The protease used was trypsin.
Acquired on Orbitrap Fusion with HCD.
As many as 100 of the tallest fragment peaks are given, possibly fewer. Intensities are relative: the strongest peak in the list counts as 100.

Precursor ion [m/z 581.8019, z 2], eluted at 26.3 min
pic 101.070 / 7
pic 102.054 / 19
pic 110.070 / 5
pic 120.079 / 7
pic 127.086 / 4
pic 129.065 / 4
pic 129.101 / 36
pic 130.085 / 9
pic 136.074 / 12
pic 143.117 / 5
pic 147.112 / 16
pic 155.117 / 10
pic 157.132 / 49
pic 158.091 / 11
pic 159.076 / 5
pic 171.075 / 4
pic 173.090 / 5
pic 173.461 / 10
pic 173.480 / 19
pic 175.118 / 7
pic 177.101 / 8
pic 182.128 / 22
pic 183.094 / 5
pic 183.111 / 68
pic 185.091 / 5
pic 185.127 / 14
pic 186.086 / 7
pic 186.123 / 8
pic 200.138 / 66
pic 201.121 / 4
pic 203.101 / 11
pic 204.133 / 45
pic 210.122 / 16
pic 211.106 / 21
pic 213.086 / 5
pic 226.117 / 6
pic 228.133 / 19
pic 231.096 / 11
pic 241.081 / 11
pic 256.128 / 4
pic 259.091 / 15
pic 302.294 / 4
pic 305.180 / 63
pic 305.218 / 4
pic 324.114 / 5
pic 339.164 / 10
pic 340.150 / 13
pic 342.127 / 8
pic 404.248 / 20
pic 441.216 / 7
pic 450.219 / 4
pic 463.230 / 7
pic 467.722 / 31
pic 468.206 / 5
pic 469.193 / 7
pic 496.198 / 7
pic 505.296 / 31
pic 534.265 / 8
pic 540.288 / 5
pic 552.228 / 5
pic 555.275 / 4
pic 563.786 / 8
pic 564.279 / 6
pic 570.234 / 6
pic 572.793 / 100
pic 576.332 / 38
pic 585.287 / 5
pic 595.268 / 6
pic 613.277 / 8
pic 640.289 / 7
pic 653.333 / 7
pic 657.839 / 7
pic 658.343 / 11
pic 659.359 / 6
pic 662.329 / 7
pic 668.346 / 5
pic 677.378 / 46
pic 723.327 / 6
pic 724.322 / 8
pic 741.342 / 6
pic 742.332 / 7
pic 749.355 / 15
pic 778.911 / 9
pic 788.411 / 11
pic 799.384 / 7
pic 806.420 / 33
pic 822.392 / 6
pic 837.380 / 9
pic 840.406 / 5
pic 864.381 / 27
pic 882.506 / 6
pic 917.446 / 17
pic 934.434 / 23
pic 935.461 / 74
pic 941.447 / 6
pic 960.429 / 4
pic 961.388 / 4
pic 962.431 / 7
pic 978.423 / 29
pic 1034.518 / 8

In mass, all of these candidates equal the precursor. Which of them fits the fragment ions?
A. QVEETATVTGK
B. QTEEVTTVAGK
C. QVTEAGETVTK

A.

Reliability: near certain
Matched peaks:
101.070,a1
102.054,immonium E
129.101,y1-H2O
130.085,y1-NH3
147.112,y1
159.076,TG internal
173.090,TA internal
183.111,TV-H2O internal
186.123,y2-H2O
200.138,a2
201.121,TV internal
203.101,ET-CO internal
204.133,y2
210.122,b2-H2O
211.106,b2-NH3
213.086,ET-H2O internal
228.133,b2
231.096,ET internal
241.081,EE-H2O internal
259.091,EE internal
305.180,y3
339.164,b3-H2O
340.150,b3-NH3
404.248,y4
468.206,b4-H2O
469.193,b4-NH3
505.296,y5
570.234,b5-NH3
572.793,precursor-H2O 2+
576.332,y6
640.289,b6-H2O
677.378,y7
741.342,b7-H2O
788.411,y8-H2O
806.420,y8
840.406,b8-H2O
917.446,y9-H2O
935.461,y9
941.447,b9-H2O